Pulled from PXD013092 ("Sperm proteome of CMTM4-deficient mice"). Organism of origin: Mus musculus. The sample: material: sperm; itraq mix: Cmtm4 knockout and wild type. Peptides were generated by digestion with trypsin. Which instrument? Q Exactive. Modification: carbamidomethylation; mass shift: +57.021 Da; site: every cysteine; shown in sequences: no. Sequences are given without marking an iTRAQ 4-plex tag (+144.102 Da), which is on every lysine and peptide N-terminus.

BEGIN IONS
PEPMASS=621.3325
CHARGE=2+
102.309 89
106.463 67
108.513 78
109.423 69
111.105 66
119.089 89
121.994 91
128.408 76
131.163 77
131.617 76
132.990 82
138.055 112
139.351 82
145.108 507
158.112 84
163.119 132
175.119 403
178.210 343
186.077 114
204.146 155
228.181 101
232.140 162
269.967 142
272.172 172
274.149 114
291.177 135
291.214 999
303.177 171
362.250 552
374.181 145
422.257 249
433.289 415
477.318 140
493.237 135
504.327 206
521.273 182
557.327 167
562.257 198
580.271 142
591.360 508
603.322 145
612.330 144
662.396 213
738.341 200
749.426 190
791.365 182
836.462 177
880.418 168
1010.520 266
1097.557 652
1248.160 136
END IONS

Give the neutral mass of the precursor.
1240.650 Da, i.e. (m/z − 1.00728) × 2.

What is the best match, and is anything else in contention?
SSSSSASAAAK
Conf.: secure, 99%
Other candidates: -

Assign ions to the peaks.
145.108 whole tag, 204.146 a1, 232.140 b1, 291.177 a2, 291.214 y1, 362.250 y2, 433.289 y3, 493.237 b4, 504.327 y4, 562.257 b5-H2O, 580.271 b5, 591.360 y5, 612.330 precursor-H2O^2, 662.396 y6, 738.341 b7, 749.426 y7, 791.365 b8-H2O, 836.462 y8, 880.418 b9, 1010.520 y10

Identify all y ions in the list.
y1, y2, y3, y4, y5, y6, y7, y8 and y10.